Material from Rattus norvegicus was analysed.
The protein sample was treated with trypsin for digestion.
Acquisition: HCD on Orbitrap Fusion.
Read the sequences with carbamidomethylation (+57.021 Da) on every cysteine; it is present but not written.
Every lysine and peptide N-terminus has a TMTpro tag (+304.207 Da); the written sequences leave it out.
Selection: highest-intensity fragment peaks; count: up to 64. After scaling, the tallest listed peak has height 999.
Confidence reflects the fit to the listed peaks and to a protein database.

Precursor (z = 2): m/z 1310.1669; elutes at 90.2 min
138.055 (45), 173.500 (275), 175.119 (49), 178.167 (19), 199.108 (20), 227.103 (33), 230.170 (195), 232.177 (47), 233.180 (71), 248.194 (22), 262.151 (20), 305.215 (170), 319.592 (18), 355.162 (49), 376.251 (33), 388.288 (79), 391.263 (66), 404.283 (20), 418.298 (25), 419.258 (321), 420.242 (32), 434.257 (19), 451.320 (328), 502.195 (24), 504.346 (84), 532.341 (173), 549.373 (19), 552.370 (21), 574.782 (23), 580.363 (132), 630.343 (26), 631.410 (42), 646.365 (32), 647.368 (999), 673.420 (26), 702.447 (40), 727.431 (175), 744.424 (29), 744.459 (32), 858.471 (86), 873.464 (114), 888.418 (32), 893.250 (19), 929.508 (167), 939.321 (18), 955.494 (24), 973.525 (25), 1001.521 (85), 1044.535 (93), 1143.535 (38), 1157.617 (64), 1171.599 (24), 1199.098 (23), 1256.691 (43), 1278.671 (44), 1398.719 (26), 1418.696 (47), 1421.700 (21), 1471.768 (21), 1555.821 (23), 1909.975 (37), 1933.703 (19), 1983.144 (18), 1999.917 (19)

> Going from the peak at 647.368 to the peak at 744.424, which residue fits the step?
Subtraction gives 97.056, which matches the residue mass of proline (P) (97.053).

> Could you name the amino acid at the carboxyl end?
Residue: lysine (K).

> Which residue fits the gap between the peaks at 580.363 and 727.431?
gap=147.068; residue=phenylalanine (F); residue mass=147.068

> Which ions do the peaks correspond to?
451.320 → y1
580.363 → y2
727.431 → y3
858.471 → y4
929.508 → y5
1044.535 → y6
1157.617 → y7
1256.691 → y8
1471.768 → y10
419.258 → b1
532.341 → b2
647.368 → b3
744.424 → b4
873.464 → b5
1001.521 → b6
630.343 → b3-NH3
1171.599 → b8-CH4SO
1398.719 → b10-CH4SO
391.263 → a1
504.346 → a2
973.525 → a6
199.108 → int. PE-CO
227.103 → int. PE
355.162 → int. PEQ
502.195 → int. PEQM[+15.9949]
305.215 → intact tag

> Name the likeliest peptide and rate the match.
- NLDPEQM[+15.9949]SQVLDAMFEK 99%

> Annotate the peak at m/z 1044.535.
The m/z 1044.535 peak is y6, meaning the last 6 residues (DAMFEK), charge 1+.